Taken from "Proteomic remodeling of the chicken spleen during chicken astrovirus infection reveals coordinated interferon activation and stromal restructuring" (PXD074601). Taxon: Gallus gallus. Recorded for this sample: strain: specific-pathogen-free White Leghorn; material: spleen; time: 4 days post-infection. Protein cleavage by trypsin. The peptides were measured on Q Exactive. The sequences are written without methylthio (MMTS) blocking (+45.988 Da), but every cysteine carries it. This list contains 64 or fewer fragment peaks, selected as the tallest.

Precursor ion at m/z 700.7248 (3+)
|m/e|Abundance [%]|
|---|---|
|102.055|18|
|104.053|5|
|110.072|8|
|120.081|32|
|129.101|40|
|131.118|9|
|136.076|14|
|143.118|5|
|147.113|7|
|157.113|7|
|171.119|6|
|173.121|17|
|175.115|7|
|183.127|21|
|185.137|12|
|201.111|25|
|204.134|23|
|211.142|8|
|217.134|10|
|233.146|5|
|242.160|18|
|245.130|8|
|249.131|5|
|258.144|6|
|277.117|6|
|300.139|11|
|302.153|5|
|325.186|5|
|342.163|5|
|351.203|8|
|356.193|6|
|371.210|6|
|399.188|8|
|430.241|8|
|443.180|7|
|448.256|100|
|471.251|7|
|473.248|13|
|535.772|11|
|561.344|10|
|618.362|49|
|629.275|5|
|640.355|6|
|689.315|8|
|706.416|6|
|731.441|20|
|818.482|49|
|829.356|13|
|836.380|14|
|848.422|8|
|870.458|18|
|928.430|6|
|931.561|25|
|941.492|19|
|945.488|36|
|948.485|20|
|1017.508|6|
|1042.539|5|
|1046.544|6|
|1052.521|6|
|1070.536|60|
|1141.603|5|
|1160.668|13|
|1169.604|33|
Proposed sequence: KLPSDVTEAEVISLGLPFGK, 0.99
Formula: C96H158N22O30 | Monoisotopic mass: 2099.1514 Da | Mass error: +0.5 ppm | Intensity explained: 61% | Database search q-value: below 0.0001 | Order taken from the database: K1-T7
Assigned peaks:
mz,ion
147.113,y1
204.134,y2
351.203,y3
448.256,y4
561.344,y5
618.362,y6
731.441,y7
818.482,y8
931.561,y9
371.210,b7++
870.458,b8
941.492,b9
471.251,b9++
1070.536,b10
535.772,b10++
1169.604,b11
129.101,y1-H2O
1052.521,b10-H2O
1042.539,a10
1141.603,a11
217.134,int(PF-CO)
245.130,int(PF)
258.144,int(SLG)
399.188,int(PSDV)
629.275,int(PSDVTE)
102.055,Imm-E
120.081,Imm-F